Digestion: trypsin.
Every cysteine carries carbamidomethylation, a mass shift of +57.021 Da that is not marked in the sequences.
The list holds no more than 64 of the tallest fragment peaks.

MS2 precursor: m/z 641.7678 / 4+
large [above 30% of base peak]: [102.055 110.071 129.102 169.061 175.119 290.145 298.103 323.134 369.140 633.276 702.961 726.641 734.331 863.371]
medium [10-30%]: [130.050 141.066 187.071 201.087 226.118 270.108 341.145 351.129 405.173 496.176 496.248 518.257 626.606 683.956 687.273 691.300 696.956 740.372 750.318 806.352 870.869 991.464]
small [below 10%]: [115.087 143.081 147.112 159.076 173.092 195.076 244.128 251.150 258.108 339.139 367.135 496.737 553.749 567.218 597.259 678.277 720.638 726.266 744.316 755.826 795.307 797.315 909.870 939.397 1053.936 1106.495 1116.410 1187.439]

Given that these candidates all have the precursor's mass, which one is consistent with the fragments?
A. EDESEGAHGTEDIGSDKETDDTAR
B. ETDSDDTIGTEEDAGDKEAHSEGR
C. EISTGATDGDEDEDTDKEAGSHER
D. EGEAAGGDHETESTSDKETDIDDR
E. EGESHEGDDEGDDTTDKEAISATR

The peptide is EGEAAGGDHETESTSDKETDIDDR (D). Ion matches (b and y): 2 for A, 2 for B, 2 for C, 25 for D and 5 for E.

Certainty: 99%
Annotated peaks:
102.055	a1+
110.071	H immonium
115.087	int AA-CO
143.081	int AA
159.076	a2+
169.061	b2-H2O+
173.092	int EA-CO
175.119	y1+
187.071	b2+
201.087	int EA
244.128	int DK
258.108	int GEA
290.145	y2+
298.103	b3-H2O+
367.135	int GGDH
369.140	b4-H2O+
405.173	y3+
518.257	y4+
553.749	y9++
597.259	y10++
626.606	y16+++
633.276	y5+
683.956	y18+++
691.300	y12++
702.961	y19+++
720.638	b21+++
726.641	y20+++
734.331	y6+
750.318	y21+++
755.826	y13++
797.315	b23+++
806.352	y14++
863.371	y7+
870.869	y15++
939.397	y16++
991.464	y8+
1053.936	y19++
1106.495	y9+